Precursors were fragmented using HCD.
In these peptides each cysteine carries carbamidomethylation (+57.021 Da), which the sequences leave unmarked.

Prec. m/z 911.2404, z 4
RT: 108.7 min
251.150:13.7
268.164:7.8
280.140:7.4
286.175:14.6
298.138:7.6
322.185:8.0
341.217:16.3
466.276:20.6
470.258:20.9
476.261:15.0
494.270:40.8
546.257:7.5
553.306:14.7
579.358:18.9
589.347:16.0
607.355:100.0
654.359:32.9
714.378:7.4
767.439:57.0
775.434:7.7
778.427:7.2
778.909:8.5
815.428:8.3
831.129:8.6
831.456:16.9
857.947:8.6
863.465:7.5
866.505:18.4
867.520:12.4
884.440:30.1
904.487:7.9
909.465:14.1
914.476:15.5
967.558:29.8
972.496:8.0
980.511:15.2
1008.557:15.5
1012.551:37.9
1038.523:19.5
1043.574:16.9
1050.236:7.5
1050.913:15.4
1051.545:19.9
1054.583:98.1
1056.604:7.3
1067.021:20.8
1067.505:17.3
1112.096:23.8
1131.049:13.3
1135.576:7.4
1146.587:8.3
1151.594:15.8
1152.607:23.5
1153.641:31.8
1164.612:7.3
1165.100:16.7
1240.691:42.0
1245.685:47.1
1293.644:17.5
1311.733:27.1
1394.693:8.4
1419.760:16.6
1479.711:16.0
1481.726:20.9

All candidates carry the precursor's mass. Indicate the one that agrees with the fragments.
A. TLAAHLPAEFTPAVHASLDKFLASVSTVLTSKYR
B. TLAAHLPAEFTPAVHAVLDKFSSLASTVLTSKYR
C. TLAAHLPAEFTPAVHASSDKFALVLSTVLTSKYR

Answer A: TLAAHLPAEFTPAVHASLDKFLASVSTVLTSKYR.

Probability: 90%
Fragment assignments: int HL (251.150); b3-H2O (268.164); int AAH (280.140); b3 (286.175); int PAE (298.138); int AHL (322.185); y3 (466.276); b5-H2O (476.261); b5 (494.270); int PAEFT (546.257); y4 (553.306); a6 (579.358); b6-H2O (589.347); b6 (607.355); y5 (654.359); y6 (767.439); b8 (775.434); b15++ (778.909); b17++ (857.947); b25+++ (863.465); y7 (866.505); b9 (904.487); b18++ (914.476); y8 (967.558); y28+++ (1012.551); y19++ (1043.574); y29+++ (1050.236); b10 (1051.545); y9 (1054.583); y20++ (1112.096); b11 (1152.607); y10 (1153.641); y11 (1240.691); y23++ (1245.685); y12 (1311.733); b14 (1419.760)